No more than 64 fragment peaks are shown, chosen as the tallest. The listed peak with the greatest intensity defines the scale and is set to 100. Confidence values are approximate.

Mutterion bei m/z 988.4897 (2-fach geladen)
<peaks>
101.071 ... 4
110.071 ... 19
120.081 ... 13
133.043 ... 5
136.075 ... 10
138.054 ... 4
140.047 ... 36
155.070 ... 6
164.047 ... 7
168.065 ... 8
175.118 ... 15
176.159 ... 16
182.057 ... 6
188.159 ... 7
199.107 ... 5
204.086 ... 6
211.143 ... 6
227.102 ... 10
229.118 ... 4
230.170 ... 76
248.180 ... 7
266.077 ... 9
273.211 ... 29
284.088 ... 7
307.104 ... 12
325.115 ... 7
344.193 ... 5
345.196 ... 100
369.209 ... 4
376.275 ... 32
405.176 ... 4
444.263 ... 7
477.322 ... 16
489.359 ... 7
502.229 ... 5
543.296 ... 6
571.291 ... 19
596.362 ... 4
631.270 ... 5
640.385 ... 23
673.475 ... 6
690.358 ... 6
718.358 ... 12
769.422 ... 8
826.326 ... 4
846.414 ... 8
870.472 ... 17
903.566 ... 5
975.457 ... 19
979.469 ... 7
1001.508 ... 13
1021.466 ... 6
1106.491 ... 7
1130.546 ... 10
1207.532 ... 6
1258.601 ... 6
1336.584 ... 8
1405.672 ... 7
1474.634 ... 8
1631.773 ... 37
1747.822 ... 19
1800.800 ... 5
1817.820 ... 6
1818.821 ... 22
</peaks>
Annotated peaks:
376.275: y1
477.322: y2
640.385: y3
769.422: y4
870.472: y5
1001.508: y6
1130.546: y7
1258.601: y8
1405.672: y9
1631.773: y11
345.196: b1
571.291: b3
718.358: b4
846.414: b5
975.457: b6
1106.491: b7
1207.532: b8
1336.584: b9
543.296: a3
690.358: a4
979.469: precursor-H2O++
199.107: internal PE-CO
227.102: internal PE
405.176: internal EFQ
502.229: internal PEFQ
631.270: internal PEFQE
101.071: immonium Q
120.081: immonium F
136.075: immonium Y
230.170: intact tag
Rank 1: [TMT6plex]-DPEFQEMTEYTK[TMT6plex] 0.99
Elemental formula: C82[13C]8H136N16[15N]2O29S | Calculated mass: 1974.9650 Da | Intensity explained: 60% | Source protein: PX domain-containing protein (NEMVEDRAFT_v1g87802, A7RNQ3) | Protein's organism: Nematostella vectensis | Stretches of unproven order: P2-E3

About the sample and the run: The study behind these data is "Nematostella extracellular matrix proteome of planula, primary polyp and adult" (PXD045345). Material from Nematostella vectensis was analysed. Sample details: material: decellularized mesoglea (extracellular matrix). Proteins were cut into peptides with trypsin. The instrument was Q Exactive.